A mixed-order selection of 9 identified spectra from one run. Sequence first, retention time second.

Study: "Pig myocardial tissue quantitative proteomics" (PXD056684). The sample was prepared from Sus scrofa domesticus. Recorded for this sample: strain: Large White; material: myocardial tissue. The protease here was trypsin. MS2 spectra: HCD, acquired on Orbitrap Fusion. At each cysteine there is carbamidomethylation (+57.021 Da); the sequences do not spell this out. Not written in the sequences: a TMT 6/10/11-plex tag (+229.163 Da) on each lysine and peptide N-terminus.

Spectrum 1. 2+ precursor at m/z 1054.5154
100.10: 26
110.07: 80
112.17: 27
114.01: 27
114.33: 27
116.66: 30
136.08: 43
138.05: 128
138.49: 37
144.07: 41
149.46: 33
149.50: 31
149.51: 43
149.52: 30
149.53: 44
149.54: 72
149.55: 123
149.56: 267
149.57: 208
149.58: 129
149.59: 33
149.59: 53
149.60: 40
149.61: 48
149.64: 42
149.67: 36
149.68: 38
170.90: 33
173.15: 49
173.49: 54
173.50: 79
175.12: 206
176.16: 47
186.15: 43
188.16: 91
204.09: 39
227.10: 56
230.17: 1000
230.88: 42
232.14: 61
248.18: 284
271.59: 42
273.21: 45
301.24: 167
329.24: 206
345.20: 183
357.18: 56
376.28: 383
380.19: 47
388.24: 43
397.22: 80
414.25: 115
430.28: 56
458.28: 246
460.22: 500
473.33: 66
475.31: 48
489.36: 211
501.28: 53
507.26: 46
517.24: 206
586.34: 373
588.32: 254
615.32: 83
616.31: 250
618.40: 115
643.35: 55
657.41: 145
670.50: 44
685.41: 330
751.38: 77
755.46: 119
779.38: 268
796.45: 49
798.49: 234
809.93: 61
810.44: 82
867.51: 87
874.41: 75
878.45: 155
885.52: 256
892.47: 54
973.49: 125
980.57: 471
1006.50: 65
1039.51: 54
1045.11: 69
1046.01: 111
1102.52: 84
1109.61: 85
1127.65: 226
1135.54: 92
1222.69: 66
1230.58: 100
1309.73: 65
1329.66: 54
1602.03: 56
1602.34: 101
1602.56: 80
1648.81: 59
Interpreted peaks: 175.12 y_1 +R; 414.25 y_4 +PAA; 501.28 y_5 +S; 615.32 y_6 +N; 874.41 y_8 +MQ; 973.49 y_9 +V; 1102.52 y_10 +E; 1230.58 y_11 +Q; 1329.66 y_12 +V; 1648.81 y_15 +GVY; 345.20 b_1 +D; 460.22 b_2 +D; 517.24 b_3 +G; 616.31 b_4 +V; 779.38 b_5 +Y; 878.45 b_6 +V; 1006.50 b_7 +Q; 1135.54 b_8 +E; 397.22 y_4-NH3; 588.32 a_4; 751.38 a_5; 357.18 int VQE; 136.08 imm(Y); 230.17 whole tag
Peptide: DDGVYVQEVMQNSPAAR - secure, 99%
Looks chimeric with: VEQVLSLEPQHELK, charge 2, m/z 1054.11; its peaks: 376.28 y_1; 458.28 b_2; 489.36 y_2; 586.34 b_3; 618.40 y_3; 685.41 b_4; 755.46 y_4; 798.49 b_5; 885.52 b_6; 980.57 y_6; 1109.61 y_7; 1127.65 b_8; 1222.69 y_8; 1309.73 y_9
RT (min): 122.2

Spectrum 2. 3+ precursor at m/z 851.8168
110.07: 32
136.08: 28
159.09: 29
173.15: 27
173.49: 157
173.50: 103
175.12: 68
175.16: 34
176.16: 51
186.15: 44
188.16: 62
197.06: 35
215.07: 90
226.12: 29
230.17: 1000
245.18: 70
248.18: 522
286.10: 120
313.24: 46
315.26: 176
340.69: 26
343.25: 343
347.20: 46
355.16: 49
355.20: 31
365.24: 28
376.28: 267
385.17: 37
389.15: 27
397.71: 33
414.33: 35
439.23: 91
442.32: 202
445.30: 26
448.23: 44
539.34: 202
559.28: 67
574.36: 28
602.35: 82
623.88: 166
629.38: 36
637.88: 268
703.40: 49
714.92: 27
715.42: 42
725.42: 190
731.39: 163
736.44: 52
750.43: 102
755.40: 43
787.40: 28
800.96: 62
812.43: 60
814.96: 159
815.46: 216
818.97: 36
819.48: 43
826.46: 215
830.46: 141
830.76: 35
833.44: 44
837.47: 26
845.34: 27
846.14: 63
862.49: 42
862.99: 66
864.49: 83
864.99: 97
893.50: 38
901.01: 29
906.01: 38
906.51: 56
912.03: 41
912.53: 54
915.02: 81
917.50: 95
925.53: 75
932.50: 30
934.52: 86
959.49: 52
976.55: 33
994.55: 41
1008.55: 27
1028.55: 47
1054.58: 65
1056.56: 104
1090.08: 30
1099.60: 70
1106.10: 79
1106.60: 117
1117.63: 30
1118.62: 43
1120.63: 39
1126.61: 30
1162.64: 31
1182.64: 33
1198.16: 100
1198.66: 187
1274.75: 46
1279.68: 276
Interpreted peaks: 376.28 y_1 +K; 539.34 y_2 +Y; 725.42 y_3 +W; 826.46 y_4 +T; 925.53 y_5 +V; 1054.58 y_6 +E; 1182.64 y_8 +GA; 1279.68 y_9 +P; 818.97 y_10^2 +K; 862.49 y_11^2 +S; 912.03 y_12^2 +V; 976.55 y_13^2 +E; 1056.56 y_14^2 +C; 1106.10 y_15^2 +V; 343.25 b_1 +L; 442.32 b_2 +V; 602.35 b_3 +C; 731.39 b_4 +E; 830.46 b_5 +V; 917.50 b_6 +S; 1274.75 b_7 +K; 637.88 b_7^2; 714.92 b_9^2 +PG; 750.43 b_10^2 +A; 814.96 b_11^2 +E; 864.49 b_12^2 +V; 915.02 b_13^2 +T; 906.01 b_13-H2O^2; 906.51 b_13-NH3^2; 315.26 a_1; 414.33 a_2; 574.36 a_3; 703.40 a_4; 846.14 parent-NH3^3; 226.12 int PGA; 355.16 int PGAE; 389.15 int VCE; 445.30 int SK; 136.08 imm(Y); 159.09 imm(W); 230.17 whole tag; 715.42 b_9^2 isotope; 815.46 b_11^2 isotope; 819.48 y_10^2 isotope; 862.99 y_11^2 isotope; 864.99 b_12^2 isotope; 912.53 y_12^2 isotope; 1106.60 y_15^2 isotope
Peptide: LVCEVSKPGAEVTWYK - secure, 99%
RT (min): 136.2

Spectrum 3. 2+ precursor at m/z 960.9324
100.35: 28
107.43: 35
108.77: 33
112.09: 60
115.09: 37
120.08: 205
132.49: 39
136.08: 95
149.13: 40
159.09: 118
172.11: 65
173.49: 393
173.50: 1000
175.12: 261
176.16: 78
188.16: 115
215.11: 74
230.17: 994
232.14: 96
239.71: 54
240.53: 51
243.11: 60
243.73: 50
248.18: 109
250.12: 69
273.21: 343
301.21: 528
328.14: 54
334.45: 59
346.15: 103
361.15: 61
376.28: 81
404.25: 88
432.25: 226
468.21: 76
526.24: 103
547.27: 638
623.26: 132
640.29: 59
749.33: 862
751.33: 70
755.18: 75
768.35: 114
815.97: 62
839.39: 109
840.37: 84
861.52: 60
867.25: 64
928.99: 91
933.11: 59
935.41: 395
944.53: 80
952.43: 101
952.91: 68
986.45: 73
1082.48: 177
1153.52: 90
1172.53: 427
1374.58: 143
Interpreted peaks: 175.12 y_1 +R; 232.14 y_2 +G; 526.24 y_4 +YM; 640.29 y_5 +N; 768.35 y_6 +Q; 839.39 y_7 +A; 986.45 y_8 +F; 1172.53 y_9 +W; 1374.58 y_11 +SD; 301.21 b_1 +A; 432.25 b_2 +M; 547.27 b_3 +D; 749.33 b_5 +SD; 935.41 b_6 +W; 1082.48 b_7 +F; 1153.52 b_8 +A; 215.11 y_2-NH3; 346.15 y_3-NH3; 623.26 y_5-NH3; 273.21 a_1; 404.25 a_2; 952.43 parent-NH3^2; 243.11 int QN; 112.09 imm(R-NH3); 120.08 imm(F); 136.08 imm(Y); 159.09 imm(W); 230.17 whole tag
Peptide: AMDSDWFAQNYMGR - secure, 99%
RT (min): 161.3

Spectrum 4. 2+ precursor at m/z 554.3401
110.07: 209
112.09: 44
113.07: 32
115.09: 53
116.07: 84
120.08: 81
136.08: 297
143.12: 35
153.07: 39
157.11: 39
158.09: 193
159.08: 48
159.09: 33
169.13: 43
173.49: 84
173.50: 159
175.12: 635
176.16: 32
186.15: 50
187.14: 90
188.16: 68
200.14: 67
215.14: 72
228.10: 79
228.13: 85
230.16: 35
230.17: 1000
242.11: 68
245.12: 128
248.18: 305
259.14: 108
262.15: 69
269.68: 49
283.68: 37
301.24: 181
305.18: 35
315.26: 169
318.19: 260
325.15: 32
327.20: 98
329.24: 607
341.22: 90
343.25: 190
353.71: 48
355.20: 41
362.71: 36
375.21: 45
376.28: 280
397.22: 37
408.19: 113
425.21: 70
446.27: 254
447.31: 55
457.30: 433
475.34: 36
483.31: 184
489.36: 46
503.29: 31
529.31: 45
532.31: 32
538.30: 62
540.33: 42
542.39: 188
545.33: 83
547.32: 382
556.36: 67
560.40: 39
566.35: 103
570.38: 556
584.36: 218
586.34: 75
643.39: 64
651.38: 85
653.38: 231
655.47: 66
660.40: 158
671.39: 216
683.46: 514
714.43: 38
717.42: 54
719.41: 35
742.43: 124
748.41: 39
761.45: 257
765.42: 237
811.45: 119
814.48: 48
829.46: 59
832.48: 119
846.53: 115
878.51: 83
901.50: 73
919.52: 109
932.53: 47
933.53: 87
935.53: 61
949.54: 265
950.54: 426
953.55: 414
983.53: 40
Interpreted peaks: 175.12 y_1 +R; 262.15 y_2 +S; 425.21 y_3 +Y; 538.30 y_4 +L; 651.38 y_5 +L; 765.42 y_6 +N; 343.25 b_1 +I; 457.30 b_2 +N; 570.38 b_3 +L; 683.46 b_4 +L; 846.53 b_5 +Y; 157.11 y_1-H2O; 158.09 y_1-NH3; 245.12 y_2-NH3; 408.19 y_3-NH3; 315.26 a_1; 542.39 a_3; 655.47 a_4; 545.33 parent-H2O^2; 341.22 int NLL; 112.09 imm(R-NH3); 136.08 imm(Y); 230.17 whole tag
Peptide: INLLYSR - secure, 99%
RT (min): 98.4

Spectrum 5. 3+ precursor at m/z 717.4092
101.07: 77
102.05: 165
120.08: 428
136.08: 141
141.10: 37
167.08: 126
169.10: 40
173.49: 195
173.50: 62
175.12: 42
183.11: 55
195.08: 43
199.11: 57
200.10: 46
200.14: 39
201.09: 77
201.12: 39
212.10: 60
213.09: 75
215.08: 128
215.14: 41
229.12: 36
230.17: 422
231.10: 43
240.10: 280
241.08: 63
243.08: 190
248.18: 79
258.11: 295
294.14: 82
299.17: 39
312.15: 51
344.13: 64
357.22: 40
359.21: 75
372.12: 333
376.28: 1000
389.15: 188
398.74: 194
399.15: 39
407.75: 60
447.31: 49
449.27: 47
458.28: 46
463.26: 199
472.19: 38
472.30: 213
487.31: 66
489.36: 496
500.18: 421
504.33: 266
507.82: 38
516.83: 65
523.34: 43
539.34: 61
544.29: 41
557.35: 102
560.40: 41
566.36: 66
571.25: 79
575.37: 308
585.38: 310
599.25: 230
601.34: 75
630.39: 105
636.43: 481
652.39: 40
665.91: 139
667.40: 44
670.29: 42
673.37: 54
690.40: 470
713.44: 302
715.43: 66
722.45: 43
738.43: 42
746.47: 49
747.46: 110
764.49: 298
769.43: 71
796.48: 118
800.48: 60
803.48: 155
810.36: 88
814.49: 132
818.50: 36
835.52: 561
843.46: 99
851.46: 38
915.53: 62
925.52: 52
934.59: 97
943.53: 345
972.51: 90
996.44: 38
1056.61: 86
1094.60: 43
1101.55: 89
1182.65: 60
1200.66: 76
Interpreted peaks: 376.28 y_1 +K; 504.33 y_2 +Q; 575.37 y_3 +A; 690.40 y_4 +D; 803.48 y_5 +L; 1094.60 y_8 +SGF; 359.21 b_1 +E; 472.30 b_2 +L; 585.38 b_3 +L; 713.44 b_4 +Q; 814.49 b_5 +T; 943.53 b_6 +E; 1056.61 b_7 +L; 1200.66 b_9 +SG; 487.31 y_2-NH3; 673.37 y_4-NH3; 796.48 b_5-H2O; 925.52 b_6-H2O; 1182.65 b_9-H2O; 915.53 a_6; 101.07 imm(Q); 102.05 imm(E); 120.08 imm(F); 230.17 whole tag
Peptide: ELLQTELSGFLDAQK - secure, 99%
RT (min): 222.9

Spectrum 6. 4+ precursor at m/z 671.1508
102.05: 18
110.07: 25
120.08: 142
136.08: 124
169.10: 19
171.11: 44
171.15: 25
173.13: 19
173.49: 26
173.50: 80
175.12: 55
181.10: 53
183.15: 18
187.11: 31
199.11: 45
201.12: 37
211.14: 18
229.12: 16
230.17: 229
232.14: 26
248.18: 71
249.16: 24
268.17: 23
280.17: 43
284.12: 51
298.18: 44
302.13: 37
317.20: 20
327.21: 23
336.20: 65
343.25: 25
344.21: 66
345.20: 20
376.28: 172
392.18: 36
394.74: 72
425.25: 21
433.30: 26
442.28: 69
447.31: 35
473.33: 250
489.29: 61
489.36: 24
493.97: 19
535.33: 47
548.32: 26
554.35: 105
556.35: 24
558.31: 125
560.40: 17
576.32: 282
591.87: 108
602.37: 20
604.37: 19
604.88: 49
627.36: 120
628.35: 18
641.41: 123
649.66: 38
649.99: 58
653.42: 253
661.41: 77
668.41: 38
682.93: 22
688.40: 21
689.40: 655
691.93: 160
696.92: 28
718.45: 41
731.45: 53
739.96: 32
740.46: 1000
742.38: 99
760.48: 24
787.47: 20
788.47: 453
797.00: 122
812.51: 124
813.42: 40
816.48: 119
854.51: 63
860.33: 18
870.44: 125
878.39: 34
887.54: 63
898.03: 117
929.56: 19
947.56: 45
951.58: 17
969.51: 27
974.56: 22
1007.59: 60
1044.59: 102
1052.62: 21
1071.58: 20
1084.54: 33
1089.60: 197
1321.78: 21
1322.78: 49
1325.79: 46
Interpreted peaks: 376.28 y_1 +K; 473.33 y_2 +P; 602.37 y_3 +E; 812.51 y_5 +PL; 535.33 y_7^2 +TR; 591.87 y_8^2 +L; 641.41 y_9^2 +V; 691.93 y_10^2 +T; 740.46 y_11^2 +P; 493.97 y_11^3; 797.00 y_12^2 +I; 854.51 y_13^2 +D; 898.03 y_14^2 +S; 947.56 y_15^2 +V; 317.20 b_1 +S; 489.29 b_3 +TA; 576.32 b_4 +S; 689.40 b_5 +L; 788.47 b_6 +V; 887.54 b_7 +V; 974.56 b_8 +S; 1089.60 b_9 +D; 951.58 y_6-NH3; 1052.62 y_7-NH3; 682.93 y_10-H2O^2; 731.45 y_11-H2O^2; 558.31 b_4-H2O; 1071.58 b_9-H2O; 548.32 a_4; 661.41 a_5; 760.48 a_6; 169.10 int VS-H2O; 171.11 int PT-CO; 173.13 int SL-CO; 181.10 int PT-H2O; 183.15 int IP-CO; 187.11 int VS; 199.11 int PT; 201.12 int SL; 211.14 int IP; 229.12 int DI; 280.17 int PTV-H2O; 284.12 int VSD-H2O; 298.18 int PTV; 302.13 int VSD; 668.41 int PTVLTR; 102.05 imm(E); 230.17 whole tag
Peptide: STASLVVSDIPTVLTRPLEPK - secure, 99%
Looks chimeric with: NPLVYLDVGADGQPLGR, charge 3, m/z 671.70; its peaks: 175.12 y_1; 232.14 y_2; 442.28 y_4; 554.35 b_3; 627.36 y_6; 653.42 b_4; 742.38 y_7; 813.42 y_8; 816.48 b_5; 870.44 y_9; 929.56 b_6; 969.51 y_10; 1044.59 b_7; 1084.54 y_11
RT (min): 199.5

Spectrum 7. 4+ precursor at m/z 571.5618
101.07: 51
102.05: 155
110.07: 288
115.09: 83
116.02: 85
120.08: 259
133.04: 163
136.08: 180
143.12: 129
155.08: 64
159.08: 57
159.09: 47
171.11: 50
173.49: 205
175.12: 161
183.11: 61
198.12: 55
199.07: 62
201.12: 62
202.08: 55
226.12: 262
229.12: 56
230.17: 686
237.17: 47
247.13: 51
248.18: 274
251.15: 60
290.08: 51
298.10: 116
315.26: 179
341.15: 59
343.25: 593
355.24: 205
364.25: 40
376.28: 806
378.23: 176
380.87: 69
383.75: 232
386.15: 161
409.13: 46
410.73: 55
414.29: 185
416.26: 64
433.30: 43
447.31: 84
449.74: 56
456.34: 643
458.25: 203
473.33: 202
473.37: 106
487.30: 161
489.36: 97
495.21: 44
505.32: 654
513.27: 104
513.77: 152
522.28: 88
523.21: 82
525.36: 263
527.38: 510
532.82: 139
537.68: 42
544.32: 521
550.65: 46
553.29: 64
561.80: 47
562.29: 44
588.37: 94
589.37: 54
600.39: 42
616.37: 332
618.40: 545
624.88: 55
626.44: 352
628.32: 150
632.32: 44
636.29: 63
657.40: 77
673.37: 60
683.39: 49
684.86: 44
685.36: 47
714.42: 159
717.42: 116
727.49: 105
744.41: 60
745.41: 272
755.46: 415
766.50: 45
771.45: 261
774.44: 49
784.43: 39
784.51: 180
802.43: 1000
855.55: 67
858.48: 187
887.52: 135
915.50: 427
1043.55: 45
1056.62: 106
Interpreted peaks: 376.28 y_1 +K; 505.32 y_2 +E; 618.40 y_3 +L; 755.46 y_4 +H; 378.23 y_4^2; 458.25 y_5^2 +C; 1043.55 y_6 +Q; 522.28 y_6^2; 380.87 y_7^3 +P; 628.32 y_8^2 +D; 684.86 y_9^2 +L; 343.25 b_1 +L; 456.34 b_2 +L; 616.37 b_3 +C; 745.41 b_4 +E; 802.43 b_5 +G; 487.30 y_2-H2O; 600.39 y_3-H2O; 449.74 y_5-NH3^2; 513.27 y_6-H2O^2; 513.77 y_6-NH3^2; 561.80 y_7-H2O^2; 562.29 y_7-NH3^2; 784.43 b_5-H2O; 315.26 a_1; 588.37 a_3; 717.42 a_4; 774.44 a_5; 143.12 int GL-CO; 171.11 int GL; 198.12 int PQ-CO; 201.12 int LD-CO; 226.12 int PQ; 229.12 int LD; 251.15 int HL; 290.08 int CE; 298.10 int CH; 341.15 int DPQ; 386.15 int PQC; 523.21 int PQCH; 636.29 int PQCHL; 101.07 imm(Q); 102.05 imm(E); 110.07 imm(H); 133.04 imm(C(cam)); 230.17 whole tag; 685.36 y_9^2 isotope
Peptide: LLCEGLLDPQCHLEK - secure, 99%
RT (min): 147.5

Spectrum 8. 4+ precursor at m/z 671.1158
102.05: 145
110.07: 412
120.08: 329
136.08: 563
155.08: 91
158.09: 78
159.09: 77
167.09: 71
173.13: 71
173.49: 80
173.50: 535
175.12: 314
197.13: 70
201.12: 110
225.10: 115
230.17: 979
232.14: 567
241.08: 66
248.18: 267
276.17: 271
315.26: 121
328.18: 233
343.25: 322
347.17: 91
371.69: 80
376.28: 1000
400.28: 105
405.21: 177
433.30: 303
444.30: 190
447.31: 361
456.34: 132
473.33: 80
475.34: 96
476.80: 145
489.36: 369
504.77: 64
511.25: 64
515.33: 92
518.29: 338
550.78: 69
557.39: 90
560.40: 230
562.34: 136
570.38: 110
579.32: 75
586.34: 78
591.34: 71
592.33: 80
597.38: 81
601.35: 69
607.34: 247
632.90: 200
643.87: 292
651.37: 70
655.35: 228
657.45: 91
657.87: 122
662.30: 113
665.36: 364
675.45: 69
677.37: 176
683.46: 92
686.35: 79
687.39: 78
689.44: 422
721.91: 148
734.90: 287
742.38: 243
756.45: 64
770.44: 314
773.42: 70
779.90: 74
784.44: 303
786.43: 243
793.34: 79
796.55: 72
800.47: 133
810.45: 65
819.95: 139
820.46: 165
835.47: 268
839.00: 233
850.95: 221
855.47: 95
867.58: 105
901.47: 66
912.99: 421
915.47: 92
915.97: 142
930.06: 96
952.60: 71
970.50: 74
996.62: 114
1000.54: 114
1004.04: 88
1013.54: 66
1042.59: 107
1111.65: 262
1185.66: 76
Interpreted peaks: 376.28 y_1 +K; 447.31 y_2 +A; 560.40 y_3 +I; 689.44 y_4 +E; 665.36 b_9^2; 721.91 b_10^2 +I; 786.43 b_11^2 +E; 850.95 b_12^2 +E; 915.47 b_13^2 +E; 835.47 y_5-NH3; 592.33 b_8-NH3^2; 102.05 imm(E); 136.08 imm(Y); 230.17 whole tag; 915.97 b_13^2 isotope
Peptide: QREITEITEIEEEYEIAK - secure, 99%
RT (min): 165.4

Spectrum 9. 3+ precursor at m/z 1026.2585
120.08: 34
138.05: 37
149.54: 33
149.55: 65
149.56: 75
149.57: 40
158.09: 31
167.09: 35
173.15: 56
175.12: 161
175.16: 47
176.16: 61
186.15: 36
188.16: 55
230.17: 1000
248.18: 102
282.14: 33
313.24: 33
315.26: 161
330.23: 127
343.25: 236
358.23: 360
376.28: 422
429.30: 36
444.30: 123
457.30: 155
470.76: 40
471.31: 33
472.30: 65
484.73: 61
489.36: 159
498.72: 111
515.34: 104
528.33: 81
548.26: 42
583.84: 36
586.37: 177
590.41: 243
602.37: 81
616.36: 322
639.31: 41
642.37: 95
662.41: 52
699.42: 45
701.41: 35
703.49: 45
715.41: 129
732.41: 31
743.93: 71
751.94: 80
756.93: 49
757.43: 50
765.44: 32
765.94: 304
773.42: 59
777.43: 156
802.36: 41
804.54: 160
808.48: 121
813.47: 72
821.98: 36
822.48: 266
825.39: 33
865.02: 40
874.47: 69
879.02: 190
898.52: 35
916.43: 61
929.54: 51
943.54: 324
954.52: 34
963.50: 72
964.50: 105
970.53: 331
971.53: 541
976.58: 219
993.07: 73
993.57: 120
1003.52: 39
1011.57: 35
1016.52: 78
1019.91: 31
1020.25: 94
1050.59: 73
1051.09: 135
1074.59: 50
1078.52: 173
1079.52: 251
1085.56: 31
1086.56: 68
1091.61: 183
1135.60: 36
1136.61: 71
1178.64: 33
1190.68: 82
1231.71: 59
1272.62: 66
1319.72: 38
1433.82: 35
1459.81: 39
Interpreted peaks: 376.28 y_1 +K; 489.36 y_2 +I; 590.41 y_3 +T; 703.49 y_4 +I; 804.54 y_5 +T; 976.58 y_7 +GD; 358.23 b_1 +Q; 457.30 b_2 +V; 528.33 b_3 +A; 642.37 b_4 +N; 773.42 b_5 +M; 874.47 b_6 +T; 1231.71 b_7 +K; 616.36 b_7^2; 1051.09 b_15^2; 757.43 y_12-NH3^2; 1178.64 b_18-H2O^2; 330.23 a_1; 429.30 a_2; 1020.25 parent-H2O^3; 230.17 whole tag
Peptide: QVANMTKP(+15.99)TTVIEVNGDTITIK - probable, 85%; QVANM(+15.99)TKPTTVIEVNGDTITIK - outside chance, 15%
Too few site-determining ions to place the modification firmly.
RT (min): 173.2